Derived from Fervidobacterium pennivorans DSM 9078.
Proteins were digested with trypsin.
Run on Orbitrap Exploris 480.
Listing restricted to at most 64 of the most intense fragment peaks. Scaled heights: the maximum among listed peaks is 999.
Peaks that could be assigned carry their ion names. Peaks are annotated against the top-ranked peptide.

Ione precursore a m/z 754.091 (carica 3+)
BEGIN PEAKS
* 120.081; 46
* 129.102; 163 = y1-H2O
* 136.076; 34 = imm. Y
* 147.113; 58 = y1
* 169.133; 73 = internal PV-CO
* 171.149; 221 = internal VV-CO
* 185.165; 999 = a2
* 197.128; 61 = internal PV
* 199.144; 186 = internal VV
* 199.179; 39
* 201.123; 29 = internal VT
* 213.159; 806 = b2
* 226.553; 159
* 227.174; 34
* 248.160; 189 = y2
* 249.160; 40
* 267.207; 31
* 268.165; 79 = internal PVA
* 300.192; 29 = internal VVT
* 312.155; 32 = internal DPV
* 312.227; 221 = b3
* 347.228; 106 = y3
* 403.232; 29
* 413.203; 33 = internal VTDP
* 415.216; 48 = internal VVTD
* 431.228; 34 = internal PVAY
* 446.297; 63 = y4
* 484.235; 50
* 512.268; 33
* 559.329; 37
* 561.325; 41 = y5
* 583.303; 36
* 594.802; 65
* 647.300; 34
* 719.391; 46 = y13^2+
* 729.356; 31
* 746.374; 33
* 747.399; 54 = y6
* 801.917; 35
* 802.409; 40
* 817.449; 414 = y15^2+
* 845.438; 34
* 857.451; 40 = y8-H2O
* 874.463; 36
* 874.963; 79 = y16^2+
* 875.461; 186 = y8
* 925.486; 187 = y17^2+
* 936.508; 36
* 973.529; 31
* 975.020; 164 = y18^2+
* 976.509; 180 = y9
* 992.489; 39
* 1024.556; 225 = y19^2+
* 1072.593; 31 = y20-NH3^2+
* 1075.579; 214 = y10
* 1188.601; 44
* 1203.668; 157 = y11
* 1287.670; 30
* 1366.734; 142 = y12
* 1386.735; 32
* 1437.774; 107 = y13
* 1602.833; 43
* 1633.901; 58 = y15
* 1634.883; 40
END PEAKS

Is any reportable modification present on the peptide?
The answer is no.

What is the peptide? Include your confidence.
VIVVTDPVAYKVTGAWDVVTK
Certainty: very high, 99%

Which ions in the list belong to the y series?
y1, y2, y3, y4, y5, y6, y8, y9, y10, y11, y12, y13, y15, y16, y17, y18 and y19.